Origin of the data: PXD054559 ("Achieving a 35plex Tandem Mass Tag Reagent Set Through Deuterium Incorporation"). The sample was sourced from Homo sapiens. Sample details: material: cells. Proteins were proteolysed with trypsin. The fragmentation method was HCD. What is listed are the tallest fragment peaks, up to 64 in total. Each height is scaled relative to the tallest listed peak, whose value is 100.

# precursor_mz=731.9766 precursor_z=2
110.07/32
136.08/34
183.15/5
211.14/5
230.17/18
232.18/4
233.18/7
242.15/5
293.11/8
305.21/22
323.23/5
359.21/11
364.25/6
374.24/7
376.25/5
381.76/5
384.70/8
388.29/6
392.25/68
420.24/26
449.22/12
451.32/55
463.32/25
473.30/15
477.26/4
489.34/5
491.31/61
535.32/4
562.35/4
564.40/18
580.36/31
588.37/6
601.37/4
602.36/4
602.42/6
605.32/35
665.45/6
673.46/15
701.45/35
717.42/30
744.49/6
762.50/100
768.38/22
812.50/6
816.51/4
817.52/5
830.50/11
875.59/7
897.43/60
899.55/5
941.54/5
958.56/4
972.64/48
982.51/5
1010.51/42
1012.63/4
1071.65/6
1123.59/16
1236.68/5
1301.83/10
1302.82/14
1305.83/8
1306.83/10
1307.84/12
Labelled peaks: 451.32 (y1 +K(tmtpro)), 564.40 (y2 +L), 665.45 (y3 +T), 762.50 (y4 +P), 381.76 (y4 2+), 875.59 (y5 +L), 972.64 (y6 +P), 392.25 (b1 +(tmtpro)-S), 491.31 (b2 +V), 588.37 (b3 +P), 701.45 (b4 +L), 899.55 (b6 +PT), 1012.63 (b7 +L), 744.49 (y4-H2O), 473.30 (b2-H2O), 364.25 (a1), 463.32 (a2), 673.46 (a4), 183.15 (internal PL-CO), 211.14 (internal PL), 305.21 (intact tag)
Candidates, best first:
  (tmtpro)-SVPLPTLK(tmtpro) - near certain
Mods: a TMTpro tag on the N-terminus and a TMTpro tag on K8
Molecular formula: C56[13C]14H121N11[15N]4O17
Error: -2.0 ppm
Bonds covered: 7 of 7
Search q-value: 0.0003
Protein match: TOX high mobility group box family member 4 (TOX4, O94842)
Location: 495-502
Species: Homo sapiens
Measured neutral mass: 1461.939 Da
Residues the ladder does not order: none